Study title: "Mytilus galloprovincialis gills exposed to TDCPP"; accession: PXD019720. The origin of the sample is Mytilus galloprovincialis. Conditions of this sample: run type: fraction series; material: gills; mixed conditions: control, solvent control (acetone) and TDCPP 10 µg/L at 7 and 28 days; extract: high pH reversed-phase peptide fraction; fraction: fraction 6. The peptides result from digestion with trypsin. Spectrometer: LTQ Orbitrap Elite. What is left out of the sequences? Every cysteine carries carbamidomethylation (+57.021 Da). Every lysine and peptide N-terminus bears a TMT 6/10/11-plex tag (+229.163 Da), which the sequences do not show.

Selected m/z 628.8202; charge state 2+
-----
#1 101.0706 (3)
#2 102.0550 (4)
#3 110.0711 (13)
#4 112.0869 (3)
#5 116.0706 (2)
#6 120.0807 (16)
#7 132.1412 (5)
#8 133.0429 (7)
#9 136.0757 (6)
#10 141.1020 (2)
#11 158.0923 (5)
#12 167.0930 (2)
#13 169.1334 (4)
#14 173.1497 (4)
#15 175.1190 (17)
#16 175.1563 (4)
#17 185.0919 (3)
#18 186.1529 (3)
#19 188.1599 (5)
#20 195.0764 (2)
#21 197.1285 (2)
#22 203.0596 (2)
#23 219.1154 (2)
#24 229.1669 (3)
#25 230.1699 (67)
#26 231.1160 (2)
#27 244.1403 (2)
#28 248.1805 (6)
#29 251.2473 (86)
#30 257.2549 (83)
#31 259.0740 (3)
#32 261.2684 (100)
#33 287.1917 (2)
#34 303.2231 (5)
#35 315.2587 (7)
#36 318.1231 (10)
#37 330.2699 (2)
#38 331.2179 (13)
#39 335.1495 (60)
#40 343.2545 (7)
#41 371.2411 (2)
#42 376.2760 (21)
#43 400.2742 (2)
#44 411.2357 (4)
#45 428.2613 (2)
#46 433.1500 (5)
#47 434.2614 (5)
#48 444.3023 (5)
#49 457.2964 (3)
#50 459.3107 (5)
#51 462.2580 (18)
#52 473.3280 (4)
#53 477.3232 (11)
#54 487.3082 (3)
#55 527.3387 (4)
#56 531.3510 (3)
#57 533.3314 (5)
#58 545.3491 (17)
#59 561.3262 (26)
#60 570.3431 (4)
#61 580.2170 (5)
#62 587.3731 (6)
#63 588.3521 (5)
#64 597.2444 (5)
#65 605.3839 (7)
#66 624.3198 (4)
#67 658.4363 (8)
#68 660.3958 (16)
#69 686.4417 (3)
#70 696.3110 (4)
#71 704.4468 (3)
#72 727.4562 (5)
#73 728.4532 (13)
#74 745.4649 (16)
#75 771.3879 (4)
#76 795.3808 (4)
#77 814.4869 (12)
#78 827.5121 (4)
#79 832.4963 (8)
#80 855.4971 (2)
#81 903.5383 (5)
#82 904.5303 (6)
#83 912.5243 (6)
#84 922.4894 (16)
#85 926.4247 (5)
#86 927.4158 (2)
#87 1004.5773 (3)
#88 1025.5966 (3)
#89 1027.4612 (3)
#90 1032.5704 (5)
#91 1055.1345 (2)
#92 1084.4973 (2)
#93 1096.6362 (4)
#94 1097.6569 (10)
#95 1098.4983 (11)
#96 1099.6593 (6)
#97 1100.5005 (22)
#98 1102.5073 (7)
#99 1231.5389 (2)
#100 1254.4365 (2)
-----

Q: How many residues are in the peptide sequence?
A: Number of residues: 8.

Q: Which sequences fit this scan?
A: TMVVFDCR (prob. 99%)

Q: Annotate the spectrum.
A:
112.09 → immonium R-NH3
120.08 → immonium F
133.04 → immonium C(cam)
158.09 → y1-NH3
175.12 → y1
230.17 → tag ion
303.22 → a1
318.12 → y2-NH3
331.22 → b1
335.15 → y2
433.15 → y3-NH3
434.26 → a2
462.26 → b2
533.33 → a3
561.33 → b3
580.22 → y4-NH3
597.24 → y4
660.40 → b4
696.31 → y5
795.38 → y6
922.49 → b6
926.42 → y7

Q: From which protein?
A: CXXC motif containing zinc binding protein (MGAL_10B053889, A0A8B6GJV2), residues 96 to 103; it is shared, with other genes numbering 1.